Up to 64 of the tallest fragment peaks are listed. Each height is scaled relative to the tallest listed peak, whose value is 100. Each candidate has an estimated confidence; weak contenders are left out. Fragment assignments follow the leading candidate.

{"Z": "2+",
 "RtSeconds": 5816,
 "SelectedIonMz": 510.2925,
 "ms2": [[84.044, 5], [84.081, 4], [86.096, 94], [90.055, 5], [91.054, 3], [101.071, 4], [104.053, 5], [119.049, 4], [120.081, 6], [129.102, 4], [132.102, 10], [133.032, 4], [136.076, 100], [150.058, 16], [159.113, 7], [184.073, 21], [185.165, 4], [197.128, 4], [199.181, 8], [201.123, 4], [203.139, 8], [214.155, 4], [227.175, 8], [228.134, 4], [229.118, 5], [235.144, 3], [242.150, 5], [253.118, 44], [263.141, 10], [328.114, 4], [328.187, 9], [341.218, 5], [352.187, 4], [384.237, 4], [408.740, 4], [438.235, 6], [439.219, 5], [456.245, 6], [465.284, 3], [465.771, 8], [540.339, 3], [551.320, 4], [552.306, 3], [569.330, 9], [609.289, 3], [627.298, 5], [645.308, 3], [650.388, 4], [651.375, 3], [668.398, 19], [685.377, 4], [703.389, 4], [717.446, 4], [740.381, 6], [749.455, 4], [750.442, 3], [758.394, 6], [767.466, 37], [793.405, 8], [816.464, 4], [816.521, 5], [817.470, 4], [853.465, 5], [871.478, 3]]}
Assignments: 90.055 is y1 +A | 253.118 is y2 +Y | 352.187 is y3 +V | 242.150 is b2 +QL | 341.218 is b3 +V | 456.245 is b4 +D | 569.330 is b5 +L | 668.398 is b6 +V | 767.466 is b7 +V | 438.235 is b4-H2O | 439.219 is b4-NH3 | 551.320 is b5-H2O | 552.306 is b5-NH3 | 650.388 is b6-H2O | 651.375 is b6-NH3 | 749.455 is b7-H2O | 750.442 is b7-NH3 | 101.071 is a1 | 214.155 is a2 | 201.123 is int. DL-CO | 229.118 is int. DL | 235.144 is int. VY-CO | 263.141 is int. VY | 328.187 is int. LVD | 84.044 is imm. Q-NH3 | 86.096 is imm. L/I | 136.076 is imm. Y
First choice: QLVDLVVYA
P(correct): 99%
Other possibilities: none found
Chemical formula: C48H78N10O14 | Calculated monoisotopic mass: 1018.5699 Da | Precursor error: +0.5 ppm | Share of listed intensity explained: 66% | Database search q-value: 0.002 | Species: Homo sapiens | Observed mass: 1018.570 Da

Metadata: The material is from Homo sapiens. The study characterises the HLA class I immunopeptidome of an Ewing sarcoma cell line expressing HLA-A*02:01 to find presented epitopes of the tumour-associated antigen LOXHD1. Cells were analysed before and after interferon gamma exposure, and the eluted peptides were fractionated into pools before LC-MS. Conditions of this sample: run type: fraction series; strain: SK-N-MC expressing HLA-A*02:01; material: cells; health: Ewing sarcoma; treatment: interferon gamma; dose: 100 IU/mL; time: 24 h; extract: HLA class I peptides (bb7.2 immunoprecipitation); fraction: 9. Digestion enzyme: none used. The peptide ions were fragmented by HCD; the mass spectrometer was Orbitrap Fusion.